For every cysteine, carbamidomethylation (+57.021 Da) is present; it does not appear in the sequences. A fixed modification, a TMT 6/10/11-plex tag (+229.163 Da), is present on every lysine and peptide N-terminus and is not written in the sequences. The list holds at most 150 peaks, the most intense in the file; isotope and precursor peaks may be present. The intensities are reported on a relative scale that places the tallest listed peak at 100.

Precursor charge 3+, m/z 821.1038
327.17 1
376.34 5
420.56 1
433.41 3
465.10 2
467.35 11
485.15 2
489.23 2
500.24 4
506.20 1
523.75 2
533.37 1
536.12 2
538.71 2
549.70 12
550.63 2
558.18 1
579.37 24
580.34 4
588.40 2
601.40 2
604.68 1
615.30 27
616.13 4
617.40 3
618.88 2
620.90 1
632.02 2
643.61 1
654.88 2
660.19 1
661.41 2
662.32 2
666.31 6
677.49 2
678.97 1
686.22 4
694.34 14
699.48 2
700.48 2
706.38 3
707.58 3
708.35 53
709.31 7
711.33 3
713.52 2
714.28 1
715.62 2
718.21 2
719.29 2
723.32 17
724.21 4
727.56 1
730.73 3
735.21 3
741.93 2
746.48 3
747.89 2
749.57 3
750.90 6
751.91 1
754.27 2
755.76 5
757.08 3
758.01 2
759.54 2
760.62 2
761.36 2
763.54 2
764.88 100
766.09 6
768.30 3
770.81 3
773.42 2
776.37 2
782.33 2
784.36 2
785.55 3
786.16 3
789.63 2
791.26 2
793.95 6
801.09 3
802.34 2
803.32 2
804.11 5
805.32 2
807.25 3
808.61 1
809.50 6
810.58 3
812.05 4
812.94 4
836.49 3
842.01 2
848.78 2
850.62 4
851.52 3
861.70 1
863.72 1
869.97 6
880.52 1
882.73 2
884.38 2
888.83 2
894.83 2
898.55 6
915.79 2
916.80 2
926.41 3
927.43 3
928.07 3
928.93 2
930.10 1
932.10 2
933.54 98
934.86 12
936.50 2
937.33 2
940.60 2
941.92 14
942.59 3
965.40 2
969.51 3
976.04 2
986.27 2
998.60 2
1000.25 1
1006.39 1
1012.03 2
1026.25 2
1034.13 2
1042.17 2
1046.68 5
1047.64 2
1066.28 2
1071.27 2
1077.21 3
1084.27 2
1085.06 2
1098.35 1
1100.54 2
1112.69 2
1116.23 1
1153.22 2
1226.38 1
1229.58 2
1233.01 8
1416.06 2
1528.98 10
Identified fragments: 764.88 b10++, 933.54 y9+, 708.35 b9++, 615.30 b8++, 579.37 y5+, 723.32 y7+, 941.92 b14++, 549.70 b7++, 467.35 y9++, 1528.98 b10+, 666.31 y6+, 869.97 b12++, 898.55 b13++, 1046.68 y10+, 580.34 y5+ 13C, 724.21 y7+ 13C, 969.51 b6+, 836.49 y8+, 1229.58 b8+, 1047.64 y10+ 13C
Possible identities:
1. TQLHMEEMWLPLGSPPPLR (confidence 0.99)
Elemental formula: C109[13C]4H178N27[15N]O29S2 | Monoisotopic mass: 2460.2860 Da | Matched intensity: 55% | Bonds covered: 9 of 18 | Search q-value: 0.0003 | Source protein: Argonaute binding protein 2 (PAPYR_4160, A0ABQ8UPY2) | Order not shown by the fragments: T1-E6, P15-R19

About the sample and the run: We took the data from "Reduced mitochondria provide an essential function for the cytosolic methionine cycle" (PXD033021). Organism(s): Paratrimastix pyriformis. Sample conditions: material: cells; tmt channels: differential centrifugation subcellular fractions (LOPIT). The sample was digested using trypsin. Fragmentation: CID; instrument: Orbitrap Fusion. The fragment scans are low resolution (about ±0.5 m/z).